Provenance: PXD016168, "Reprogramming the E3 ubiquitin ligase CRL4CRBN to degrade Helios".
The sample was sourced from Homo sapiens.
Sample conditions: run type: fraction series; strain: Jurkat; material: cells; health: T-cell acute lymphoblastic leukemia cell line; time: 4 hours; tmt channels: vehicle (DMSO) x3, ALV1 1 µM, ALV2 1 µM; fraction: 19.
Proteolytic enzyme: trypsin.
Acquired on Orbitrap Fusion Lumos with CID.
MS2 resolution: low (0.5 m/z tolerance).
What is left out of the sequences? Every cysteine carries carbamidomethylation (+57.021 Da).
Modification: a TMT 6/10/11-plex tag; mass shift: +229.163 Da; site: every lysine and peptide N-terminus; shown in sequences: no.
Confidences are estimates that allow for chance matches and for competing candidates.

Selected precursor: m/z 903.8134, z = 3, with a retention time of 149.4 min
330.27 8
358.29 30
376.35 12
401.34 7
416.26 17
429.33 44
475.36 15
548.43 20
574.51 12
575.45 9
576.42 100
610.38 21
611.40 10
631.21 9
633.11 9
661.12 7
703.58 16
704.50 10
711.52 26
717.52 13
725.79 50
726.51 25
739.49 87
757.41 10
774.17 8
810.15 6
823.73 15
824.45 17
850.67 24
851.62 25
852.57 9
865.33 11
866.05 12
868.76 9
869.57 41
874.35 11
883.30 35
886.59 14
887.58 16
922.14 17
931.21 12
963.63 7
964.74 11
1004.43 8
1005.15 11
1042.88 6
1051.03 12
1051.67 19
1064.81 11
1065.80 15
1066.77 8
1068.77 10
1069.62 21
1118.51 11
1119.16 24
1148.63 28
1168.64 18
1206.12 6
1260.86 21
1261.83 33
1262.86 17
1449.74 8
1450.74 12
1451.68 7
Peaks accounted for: 376.35 y1 +K | 475.36 y2 +V | 574.51 y3 +V | 703.58 y4 +E | 850.67 y5 +F | 1064.81 y7 +TL | 1260.86 y9 +PV | 631.21 y9(2+) | 1051.03 y17(2+) | 1119.16 y18(2+) +H | 416.26 b2 +AN[Deamidated] | 610.38 b4 +GH | 661.12 b11(2+) | 1449.74 b12 +E | 725.79 b12(2+) | 774.17 b13(2+) +P | 823.73 b14(2+) +V | 1004.43 b17(2+) +TLF | 1068.77 b18(2+) +E | 358.29 y1-H2O | 874.35 y14(2+) or b15(2+) | 611.40 b4 iso1
Possible peptides:
- AN[Deamidated]GHPQQNGEGEPVTLFEVVK: 0.80
- ANGHPQQN[Deamidated]GEGEPVTLFEVVK: 0.10
Source protein: Cohesin subunit SA-1 (STAG1, Q8WVM7) | Residues: 72-92 | Taxon: Homo sapiens | Observed mass: 2708.418 Da